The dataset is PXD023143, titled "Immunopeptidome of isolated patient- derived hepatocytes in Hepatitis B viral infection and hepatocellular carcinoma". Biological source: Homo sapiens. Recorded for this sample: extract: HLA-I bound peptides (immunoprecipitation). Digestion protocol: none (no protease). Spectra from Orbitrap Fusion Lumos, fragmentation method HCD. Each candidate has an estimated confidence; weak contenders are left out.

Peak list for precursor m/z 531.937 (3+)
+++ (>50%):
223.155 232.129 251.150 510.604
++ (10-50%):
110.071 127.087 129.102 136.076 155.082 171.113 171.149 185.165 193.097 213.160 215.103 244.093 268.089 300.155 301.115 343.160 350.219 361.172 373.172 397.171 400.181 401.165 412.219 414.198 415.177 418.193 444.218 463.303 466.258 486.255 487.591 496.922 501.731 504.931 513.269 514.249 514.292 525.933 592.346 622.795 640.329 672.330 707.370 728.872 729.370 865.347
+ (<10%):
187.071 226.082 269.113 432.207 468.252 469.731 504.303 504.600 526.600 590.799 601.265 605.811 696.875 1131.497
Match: HIVLEDGTKM(ox)KGYS (confidence 99%)
Modifications: oxidation on M10; Theoretical neutral mass: 1592.7868 Da; Explained intensity: 47%; Bonds covered: 8 of 13; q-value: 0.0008; Species: Homo sapiens
Ion assignments:
| m/z | ion |
|---|---|
| 110.071 | imm. H |
| 136.076 | imm. Y |
| 223.155 | a2+ |
| 251.150 | b2+ |
| 269.113 | y2+ |
| 350.219 | b3+ |
| 412.219 | y8-CH4SO++ |
| 444.218 | y8++ |
| 463.303 | b4+ |
| 469.731 | y9-CH4SO++ |
| 501.731 | y9++ |
| 510.604 | precursor-CH4SO+++ |
| 525.933 | precursor-H2O+++ |
| 590.799 | y11-CH4SO++ |
| 592.346 | b5+ |
| 601.265 | y5+ |
| 622.795 | y11++ |
| 640.329 | y12-CH4SO++ |
| 672.330 | y12++ |
| 696.875 | y13-CH4SO++ |
| 707.370 | b6+ |
| 728.872 | y13++ |
| 729.370 | y13++ M+1 |
| 1131.497 | y10+ |